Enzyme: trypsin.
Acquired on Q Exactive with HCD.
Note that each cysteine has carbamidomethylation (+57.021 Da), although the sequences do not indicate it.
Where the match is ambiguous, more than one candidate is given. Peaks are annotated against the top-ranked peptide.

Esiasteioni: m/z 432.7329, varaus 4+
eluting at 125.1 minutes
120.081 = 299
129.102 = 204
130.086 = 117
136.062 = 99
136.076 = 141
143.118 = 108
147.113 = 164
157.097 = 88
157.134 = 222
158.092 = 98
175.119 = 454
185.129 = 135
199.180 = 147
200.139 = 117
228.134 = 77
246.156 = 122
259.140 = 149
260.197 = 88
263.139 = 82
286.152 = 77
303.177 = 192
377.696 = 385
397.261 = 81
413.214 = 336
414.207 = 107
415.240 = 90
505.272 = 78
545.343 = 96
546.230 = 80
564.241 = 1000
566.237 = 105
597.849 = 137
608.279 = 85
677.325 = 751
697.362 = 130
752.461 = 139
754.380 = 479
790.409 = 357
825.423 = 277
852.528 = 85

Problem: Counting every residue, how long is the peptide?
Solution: 15 residues in total.

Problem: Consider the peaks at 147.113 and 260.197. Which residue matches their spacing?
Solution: With a residue mass of 113.084, leucine or isoleucine (L/I) matches the gap of 113.084.

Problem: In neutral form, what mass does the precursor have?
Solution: Neutral mass = 4 × (m/z − 1.00728) = 1726.902 Da.

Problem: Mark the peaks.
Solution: 147.113 y1 +K, 260.197 y2 +L, 697.362 y6, 754.380 y7 +G, 377.696 y7²⁺, 825.423 y8 +A, 413.214 y8²⁺, 286.152 b2 +ER, 564.241 b4 +YD, 677.325 b5 +I, 790.409 b6 +L, 129.102 y1-H2O, 130.086 y1-NH3, 546.230 b4-H2O, 157.134 int. LA-CO, 185.129 int. LA, 136.076 Imm-Y

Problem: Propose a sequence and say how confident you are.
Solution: ERYDILLAGGQDHLK, probability 99%

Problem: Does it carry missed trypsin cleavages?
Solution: Number missed: 1, directly after R2.

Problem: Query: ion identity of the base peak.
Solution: m/z 564.241, ion b4, the first 4 residues (ERYD), charge 1+.

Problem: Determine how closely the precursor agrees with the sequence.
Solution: Expected m/z 432.7323; deviation +1.3 ppm.

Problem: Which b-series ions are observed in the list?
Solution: b2, b4, b5 and b6.